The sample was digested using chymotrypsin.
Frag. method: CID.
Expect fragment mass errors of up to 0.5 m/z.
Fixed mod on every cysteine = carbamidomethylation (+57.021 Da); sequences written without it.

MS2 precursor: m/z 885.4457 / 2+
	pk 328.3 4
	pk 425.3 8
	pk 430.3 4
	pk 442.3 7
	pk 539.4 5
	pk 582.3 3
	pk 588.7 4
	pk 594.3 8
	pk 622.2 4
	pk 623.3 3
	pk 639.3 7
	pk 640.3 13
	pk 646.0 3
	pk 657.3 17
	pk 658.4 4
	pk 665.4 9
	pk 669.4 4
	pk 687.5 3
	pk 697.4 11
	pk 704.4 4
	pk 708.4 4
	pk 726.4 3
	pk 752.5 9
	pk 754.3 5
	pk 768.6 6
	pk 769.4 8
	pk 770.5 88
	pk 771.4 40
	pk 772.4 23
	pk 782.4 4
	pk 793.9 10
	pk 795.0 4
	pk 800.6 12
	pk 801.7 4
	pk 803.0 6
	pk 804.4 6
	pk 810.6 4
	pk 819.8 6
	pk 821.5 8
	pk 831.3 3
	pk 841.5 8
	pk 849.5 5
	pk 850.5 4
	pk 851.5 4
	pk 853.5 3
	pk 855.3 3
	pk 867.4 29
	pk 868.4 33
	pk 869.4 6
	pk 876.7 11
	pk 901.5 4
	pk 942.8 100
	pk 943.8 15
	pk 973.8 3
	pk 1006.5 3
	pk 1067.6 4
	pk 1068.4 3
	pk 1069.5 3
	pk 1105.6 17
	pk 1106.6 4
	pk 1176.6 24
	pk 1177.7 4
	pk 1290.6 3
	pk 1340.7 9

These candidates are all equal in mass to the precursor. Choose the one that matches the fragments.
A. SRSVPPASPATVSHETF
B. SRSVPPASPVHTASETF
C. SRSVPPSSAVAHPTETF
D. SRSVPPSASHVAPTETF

D
Tally of matched b and y ions: 8 for A, 8 for B, 12 for C and 16 for D.

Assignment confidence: 0.99
Annotated peaks: 430.3: b4 | 594.3: y5 | 665.4: y6 | 752.5: b15²⁺ | 782.4: b8 | 841.5: a9 | 876.7: prec-H2O²⁺ | 901.5: y8 | 1006.5: b10 | 1105.6: b11 | 1106.6: b11 iso1 | 1176.6: b12 | 1177.7: b12 iso1 | 1340.7: y13